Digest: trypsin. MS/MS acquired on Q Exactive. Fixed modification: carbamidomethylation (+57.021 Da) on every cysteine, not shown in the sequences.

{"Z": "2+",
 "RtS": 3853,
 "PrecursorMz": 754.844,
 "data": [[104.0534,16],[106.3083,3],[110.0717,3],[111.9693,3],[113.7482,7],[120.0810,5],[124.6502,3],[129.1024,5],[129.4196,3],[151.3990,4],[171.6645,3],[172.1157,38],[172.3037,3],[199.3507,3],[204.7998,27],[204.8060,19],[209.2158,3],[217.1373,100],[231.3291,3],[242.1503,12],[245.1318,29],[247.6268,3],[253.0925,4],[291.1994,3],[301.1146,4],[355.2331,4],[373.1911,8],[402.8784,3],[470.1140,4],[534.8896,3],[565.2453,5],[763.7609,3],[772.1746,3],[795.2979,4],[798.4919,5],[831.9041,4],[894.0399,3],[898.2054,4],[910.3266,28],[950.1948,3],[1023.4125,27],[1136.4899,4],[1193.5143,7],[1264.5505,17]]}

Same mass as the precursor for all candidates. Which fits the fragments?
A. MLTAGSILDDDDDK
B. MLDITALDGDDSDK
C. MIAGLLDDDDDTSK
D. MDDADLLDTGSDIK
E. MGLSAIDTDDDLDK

Option C. Number of matched b and y ions: 2 for A, 2 for B, 9 for C, 0 for D and 0 for E.

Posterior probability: 99%
Annotation: y5 565.25; y7 795.30; y8 910.33; y9 1023.41; y10 1136.49; y11 1193.51; y12 1264.55; b2 245.13; b4 373.19; y1-H2O 129.10; a2 217.14; internal-IAG 242.15; internal-IAGL 355.23; imm. M 104.05